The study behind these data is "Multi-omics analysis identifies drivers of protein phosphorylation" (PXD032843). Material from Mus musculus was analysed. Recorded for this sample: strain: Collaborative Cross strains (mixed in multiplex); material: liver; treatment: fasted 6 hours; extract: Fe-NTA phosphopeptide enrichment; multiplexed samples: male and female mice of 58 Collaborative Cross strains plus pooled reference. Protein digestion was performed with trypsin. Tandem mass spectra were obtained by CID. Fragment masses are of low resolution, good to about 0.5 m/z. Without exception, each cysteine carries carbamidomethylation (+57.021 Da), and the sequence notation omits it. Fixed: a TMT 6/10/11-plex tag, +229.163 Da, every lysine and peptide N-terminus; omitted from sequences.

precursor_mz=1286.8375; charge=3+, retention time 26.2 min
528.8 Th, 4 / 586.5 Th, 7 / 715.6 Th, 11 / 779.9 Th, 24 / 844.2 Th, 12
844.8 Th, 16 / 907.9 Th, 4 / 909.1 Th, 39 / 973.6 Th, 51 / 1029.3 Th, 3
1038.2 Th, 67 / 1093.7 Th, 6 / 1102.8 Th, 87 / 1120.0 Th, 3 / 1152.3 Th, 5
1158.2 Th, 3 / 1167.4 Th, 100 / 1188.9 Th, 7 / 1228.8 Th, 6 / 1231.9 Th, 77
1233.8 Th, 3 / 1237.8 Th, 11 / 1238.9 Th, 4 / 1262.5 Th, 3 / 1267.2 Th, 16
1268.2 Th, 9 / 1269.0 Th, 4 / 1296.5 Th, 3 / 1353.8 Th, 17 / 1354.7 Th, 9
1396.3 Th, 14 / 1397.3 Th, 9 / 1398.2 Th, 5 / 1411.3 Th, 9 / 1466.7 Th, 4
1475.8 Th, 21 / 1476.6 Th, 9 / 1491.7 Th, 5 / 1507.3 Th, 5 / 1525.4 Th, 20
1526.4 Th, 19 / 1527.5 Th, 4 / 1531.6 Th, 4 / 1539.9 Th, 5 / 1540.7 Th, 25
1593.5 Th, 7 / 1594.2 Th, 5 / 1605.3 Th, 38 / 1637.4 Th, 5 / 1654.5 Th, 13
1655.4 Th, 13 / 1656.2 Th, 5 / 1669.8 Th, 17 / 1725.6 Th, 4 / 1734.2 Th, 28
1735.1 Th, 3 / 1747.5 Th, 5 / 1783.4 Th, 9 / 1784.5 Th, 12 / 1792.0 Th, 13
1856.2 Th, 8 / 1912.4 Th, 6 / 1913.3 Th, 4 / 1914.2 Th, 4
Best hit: no confident match
Neutral mass: 3857.491 Da